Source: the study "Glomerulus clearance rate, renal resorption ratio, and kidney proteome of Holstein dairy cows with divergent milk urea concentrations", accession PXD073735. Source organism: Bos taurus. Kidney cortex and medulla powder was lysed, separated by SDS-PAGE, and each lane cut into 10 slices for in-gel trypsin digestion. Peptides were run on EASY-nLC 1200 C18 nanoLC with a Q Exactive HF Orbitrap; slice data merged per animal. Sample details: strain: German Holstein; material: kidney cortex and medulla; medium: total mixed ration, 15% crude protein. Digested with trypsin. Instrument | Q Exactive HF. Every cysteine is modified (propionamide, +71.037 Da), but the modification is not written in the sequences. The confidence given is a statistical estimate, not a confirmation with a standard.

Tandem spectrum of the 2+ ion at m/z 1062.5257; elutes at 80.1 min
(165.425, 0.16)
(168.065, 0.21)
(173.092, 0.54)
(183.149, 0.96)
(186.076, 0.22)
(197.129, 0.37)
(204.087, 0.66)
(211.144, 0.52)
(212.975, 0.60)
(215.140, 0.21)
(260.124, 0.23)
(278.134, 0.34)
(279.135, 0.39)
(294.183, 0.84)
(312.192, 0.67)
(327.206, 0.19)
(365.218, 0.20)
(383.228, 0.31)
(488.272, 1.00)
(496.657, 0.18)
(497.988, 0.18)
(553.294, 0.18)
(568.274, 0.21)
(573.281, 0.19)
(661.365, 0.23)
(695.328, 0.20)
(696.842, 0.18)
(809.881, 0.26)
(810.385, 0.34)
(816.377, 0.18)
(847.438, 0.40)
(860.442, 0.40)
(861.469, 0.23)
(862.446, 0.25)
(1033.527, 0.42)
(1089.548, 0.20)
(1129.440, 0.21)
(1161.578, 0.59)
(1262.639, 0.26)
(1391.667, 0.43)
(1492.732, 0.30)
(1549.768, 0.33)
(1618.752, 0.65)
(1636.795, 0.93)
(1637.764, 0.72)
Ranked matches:
1. VPVLDHWWQTETGSPITAS [firm, 99%]
PTMs: none | Elemental formula: C97H142N24O30 | Precursor mass error: +2.1 ppm | Bond coverage: 11 of 18 | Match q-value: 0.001 | Protein's organism: Bos taurus | Measured neutral mass: 2123.037 Da | Order not fixed by the main ion series: V1-P2, V3-H6, P15-I16, T17-S19
Peak assignments:
- 173.092: internal TA
- 183.149: internal PI-28
- 197.129: b2
- 211.144: internal PI
- 215.140: internal IT
- 260.124: y3-18
- 278.134: y3
- 294.183: internal PIT-18
- 312.192: internal PIT
- 383.228: internal PITA
- 488.272: y5
- 661.365: b6
- 809.881: b14-18(2+)
- 810.385: b14-17(2+)
- 847.438: b7
- 1033.527: b8
- 1161.578: b9
- 1262.639: b10
- 1391.667: b11
- 1492.732: b12
- 1549.768: b13
- 1618.752: b14-18
- 1636.795: b14